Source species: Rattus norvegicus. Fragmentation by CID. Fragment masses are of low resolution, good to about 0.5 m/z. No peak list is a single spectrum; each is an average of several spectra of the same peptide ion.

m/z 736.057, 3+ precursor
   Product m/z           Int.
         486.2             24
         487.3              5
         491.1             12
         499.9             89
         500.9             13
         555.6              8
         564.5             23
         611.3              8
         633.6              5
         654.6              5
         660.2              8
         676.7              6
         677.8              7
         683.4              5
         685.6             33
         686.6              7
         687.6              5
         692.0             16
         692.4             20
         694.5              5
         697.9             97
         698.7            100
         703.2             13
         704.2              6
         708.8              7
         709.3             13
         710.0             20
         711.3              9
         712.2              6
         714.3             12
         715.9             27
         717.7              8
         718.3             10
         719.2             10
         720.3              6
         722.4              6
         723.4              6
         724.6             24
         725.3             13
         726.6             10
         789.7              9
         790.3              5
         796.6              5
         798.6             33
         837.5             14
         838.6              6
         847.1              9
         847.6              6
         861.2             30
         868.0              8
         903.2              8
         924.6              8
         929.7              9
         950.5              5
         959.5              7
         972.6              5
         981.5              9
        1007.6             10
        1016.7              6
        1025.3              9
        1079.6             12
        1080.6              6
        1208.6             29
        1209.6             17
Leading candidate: DILLRPELEELRNEHSSR (confident, 99%)
Elemental formula: C93H156N30O32; Calculated mass: 2205.1502 Da; Explained intensity: 50%; Bond coverage: 11 of 17; Taxon: Rattus norvegicus; Order not shown by the fragments: L3-R5, P6-E7, L11-N13
Interpreted peaks:
| m/z | ion |
|---|---|
| 486.2 | y4 |
| 487.3 | y4 isotope |
| 499.9 | y8^2+ |
| 564.5 | y9^2+ |
| 611.3 | b5 |
| 660.2 | y16^3+ |
| 685.6 | y11^2+ |
| 697.9 | y17^3+ |
| 711.3 | y6-H2O |
| 796.6 | b13^2+ |
| 798.6 | y13^2+ |
| 837.5 | b7 |
| 838.6 | b7 isotope |
| 861.2 | b14^2+ |
| 929.7 | b15^2+ |
| 950.5 | b8 |
| 981.5 | y8-NH3 |
| 1007.6 | b17-H2O^2+ |
| 1016.7 | b17^2+ |
| 1079.6 | b9 |
| 1080.6 | b9 isotope |
| 1208.6 | b10 |
| 1209.6 | b10 isotope |